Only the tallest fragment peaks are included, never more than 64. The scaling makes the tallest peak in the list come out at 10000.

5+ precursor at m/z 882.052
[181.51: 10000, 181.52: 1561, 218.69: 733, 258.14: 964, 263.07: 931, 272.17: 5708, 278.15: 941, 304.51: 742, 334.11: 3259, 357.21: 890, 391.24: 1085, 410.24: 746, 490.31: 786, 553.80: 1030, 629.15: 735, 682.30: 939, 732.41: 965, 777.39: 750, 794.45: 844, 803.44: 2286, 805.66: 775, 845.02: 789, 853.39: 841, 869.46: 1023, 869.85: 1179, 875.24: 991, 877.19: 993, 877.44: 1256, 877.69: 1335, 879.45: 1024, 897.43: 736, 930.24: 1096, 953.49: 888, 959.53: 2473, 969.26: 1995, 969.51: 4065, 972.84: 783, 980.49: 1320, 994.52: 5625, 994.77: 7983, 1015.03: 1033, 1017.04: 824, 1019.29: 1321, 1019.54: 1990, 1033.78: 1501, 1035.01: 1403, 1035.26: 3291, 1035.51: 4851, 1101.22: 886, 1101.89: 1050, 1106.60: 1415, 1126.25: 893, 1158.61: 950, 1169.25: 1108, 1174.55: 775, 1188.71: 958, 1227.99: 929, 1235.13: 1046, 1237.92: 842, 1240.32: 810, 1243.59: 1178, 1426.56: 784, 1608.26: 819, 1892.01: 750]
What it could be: {"ADM[Oxidation]VTGVMLVDHNNVVVKPNC[Carbamidomethyl]C[Carbamidomethyl]VLHPTGLLFGVANQVLMK": "60%", "anything else": "40%"}
Ions assigned: b10-CH4SO+ (969.51), b3+ (334.11), y9+ (959.53), y7+ (803.44), y10+ (1106.60), y3+ (391.24), y10++ (553.80), y6+ (732.41), y2+ (278.15), y15++ (794.45), y4+ (490.31), b17-NH3++ (897.43)

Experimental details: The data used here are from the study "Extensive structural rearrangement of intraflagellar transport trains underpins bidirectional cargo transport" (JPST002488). The sample is from Chlamydomonas reinhardtii. Recorded for this sample: strain: CC-4422 (dhc1b-3, mt+); genotype: dhc1b-3 temperature-sensitive dynein-2 heavy chain mutant; material: cilia; treatment: 34 °C for 10 hours, in situ DSSO cross-linking; medium: Tris-acetate-phosphate (TAP); extract: DSSO cross-linked peptides, size exclusion chromatography fraction; fraction: SEC B2. Protease: trypsin. Measurements were performed with Orbitrap Eclipse as the instrument.